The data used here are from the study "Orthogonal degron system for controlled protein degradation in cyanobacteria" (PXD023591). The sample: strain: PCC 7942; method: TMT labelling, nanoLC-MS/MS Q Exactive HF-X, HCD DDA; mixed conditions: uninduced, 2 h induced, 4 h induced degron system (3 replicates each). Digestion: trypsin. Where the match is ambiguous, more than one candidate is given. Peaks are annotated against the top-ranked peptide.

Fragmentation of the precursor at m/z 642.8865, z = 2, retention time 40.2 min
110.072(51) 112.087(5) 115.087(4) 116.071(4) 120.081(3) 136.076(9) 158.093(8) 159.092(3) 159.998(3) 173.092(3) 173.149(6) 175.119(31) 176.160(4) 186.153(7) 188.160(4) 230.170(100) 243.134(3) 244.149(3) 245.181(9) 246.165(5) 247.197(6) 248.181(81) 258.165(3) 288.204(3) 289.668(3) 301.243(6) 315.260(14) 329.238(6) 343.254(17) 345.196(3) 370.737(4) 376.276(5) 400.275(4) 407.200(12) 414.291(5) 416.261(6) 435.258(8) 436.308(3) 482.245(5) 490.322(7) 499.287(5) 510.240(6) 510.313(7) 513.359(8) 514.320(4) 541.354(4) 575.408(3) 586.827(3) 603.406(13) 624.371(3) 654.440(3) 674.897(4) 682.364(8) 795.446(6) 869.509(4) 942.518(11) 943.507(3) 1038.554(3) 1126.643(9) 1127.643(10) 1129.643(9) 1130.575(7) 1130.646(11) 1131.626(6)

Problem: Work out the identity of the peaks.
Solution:
175.119 → y(1)
288.204 → y(2)
416.261 → y(3)
682.364 → y(5)
795.446 → y(6)
942.518 → y(7)
343.254 → b(1)
490.322 → b(2)
603.406 → b(3)
370.737 → b(4)^2
869.509 → b(5)
435.258 → b(5)^2
499.287 → b(6)^2
158.093 → y(1)-NH3
315.260 → a(1)
575.408 → a(3)
110.072 → H immonium
112.087 → R-NH3 immonium
120.081 → F immonium
230.170 → cleaved tag

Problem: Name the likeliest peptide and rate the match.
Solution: [TMT6plex]-IFLHEQLR (0.99)